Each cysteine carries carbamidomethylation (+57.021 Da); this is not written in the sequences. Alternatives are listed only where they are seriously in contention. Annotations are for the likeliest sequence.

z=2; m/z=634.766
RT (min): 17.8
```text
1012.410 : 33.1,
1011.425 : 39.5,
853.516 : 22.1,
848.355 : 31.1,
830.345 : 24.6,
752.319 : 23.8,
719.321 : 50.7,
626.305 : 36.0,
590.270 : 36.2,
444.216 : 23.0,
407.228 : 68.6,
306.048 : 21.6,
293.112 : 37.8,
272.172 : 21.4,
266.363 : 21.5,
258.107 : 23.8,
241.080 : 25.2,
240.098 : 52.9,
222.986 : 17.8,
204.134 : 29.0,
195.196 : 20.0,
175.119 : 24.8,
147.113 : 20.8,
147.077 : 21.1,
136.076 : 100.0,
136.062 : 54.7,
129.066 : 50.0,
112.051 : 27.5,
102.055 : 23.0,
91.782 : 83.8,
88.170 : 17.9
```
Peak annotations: y1+ +K = 147.113 | y2+ +G = 204.134 | y5+ +EQE = 590.270 | y6+ +E = 719.321 | y7+ +E = 848.355 | y8+ +Y = 1011.425 | b2+ +EQ = 258.107 | y4-NH3+ = 444.216 | y7-H2O+ = 830.345 | b2-H2O+ = 240.098 | b2-NH3+ = 241.080 | a1+ = 102.055 | int(YE) = 293.112 | imm(Y) = 136.076
Best candidate: EQYEEEQEGK (prob. 0.99)
Elemental formula: C52H77N13O24 | Share of listed intensity explained: 48% | Bonds covered: 6 of 9 | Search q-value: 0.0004 | Observed mass: 1267.517 Da | Stretches of unproven order: E1-Q2, E6-E8

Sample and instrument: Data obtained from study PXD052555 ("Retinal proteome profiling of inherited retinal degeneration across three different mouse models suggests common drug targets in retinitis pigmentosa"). The material is from Mus musculus. Conditions of this sample: material: retina; genotype: Pde6b rd10 homozygous; health: retinitis pigmentosa model; time: postnatal day 38; setting: dark rearing to postnatal day 28, then cyclic light rearing for 9 days; sex: female. Proteins were subjected to digestion with trypsin. Instrument: Q Exactive (fragmentation by HCD).